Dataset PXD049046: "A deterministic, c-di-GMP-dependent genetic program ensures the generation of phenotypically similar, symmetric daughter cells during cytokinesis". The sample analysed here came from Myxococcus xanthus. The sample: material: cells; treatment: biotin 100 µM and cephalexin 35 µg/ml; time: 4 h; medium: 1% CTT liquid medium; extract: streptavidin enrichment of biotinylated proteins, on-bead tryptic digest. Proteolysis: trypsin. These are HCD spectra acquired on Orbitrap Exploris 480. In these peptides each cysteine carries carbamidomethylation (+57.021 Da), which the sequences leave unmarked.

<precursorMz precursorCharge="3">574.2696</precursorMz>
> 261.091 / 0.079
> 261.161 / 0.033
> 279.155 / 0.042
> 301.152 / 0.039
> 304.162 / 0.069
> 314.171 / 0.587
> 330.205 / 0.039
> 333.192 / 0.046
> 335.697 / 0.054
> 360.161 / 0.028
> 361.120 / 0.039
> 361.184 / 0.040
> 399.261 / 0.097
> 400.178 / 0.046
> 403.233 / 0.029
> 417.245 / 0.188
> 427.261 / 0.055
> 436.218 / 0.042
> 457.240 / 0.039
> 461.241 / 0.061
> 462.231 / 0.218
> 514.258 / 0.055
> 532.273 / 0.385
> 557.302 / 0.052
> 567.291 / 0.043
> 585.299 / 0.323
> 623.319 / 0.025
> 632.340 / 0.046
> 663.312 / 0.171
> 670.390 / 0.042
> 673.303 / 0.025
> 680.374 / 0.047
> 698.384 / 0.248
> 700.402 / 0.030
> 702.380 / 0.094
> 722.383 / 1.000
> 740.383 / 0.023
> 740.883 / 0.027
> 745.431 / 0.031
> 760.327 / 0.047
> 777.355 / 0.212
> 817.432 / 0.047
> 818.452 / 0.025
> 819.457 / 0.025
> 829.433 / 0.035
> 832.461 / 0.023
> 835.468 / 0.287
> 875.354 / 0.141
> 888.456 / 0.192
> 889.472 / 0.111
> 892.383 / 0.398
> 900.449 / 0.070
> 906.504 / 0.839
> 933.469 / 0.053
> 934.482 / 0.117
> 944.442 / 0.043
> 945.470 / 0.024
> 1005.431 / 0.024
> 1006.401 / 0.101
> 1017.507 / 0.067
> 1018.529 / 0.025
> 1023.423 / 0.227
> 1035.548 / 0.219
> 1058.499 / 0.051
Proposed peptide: GKDGVGAIMDNMDLER (confidence 99%)
Elemental formula: C69H117N21O26S2
Theoretical neutral mass: 1719.7920 Da
Share of listed intensity explained: 38%
Backbone bonds with an ion: 11 of 15
Protein's organism: Myxococcus xanthus
Order not shown by the fragments: G1-D3, G4-V5, E15-R16
What each peak is:
301.152: b3
304.162: y2
360.161: int(IMD)
361.120: int(MDN)
417.245: y3
457.240: b5
514.258: b6
532.273: y4
557.302: a7
567.291: b7-H2O
585.299: b7
663.312: y5
670.390: a8
680.374: b8-H2O
698.384: b8
760.327: y6-NH3
777.355: y6
875.354: y7-NH3
892.383: y7
944.442: b10
1006.401: y8-NH3
1023.423: y8
1058.499: b11
Further peaks fit a co-eluting peptide: IEAIFITEGR, 2+, precursor 574.82. Ions: b3 314.171, y3 361.184, y4 462.231, y6 722.383, y7 835.468, y8 906.504, y9 1035.548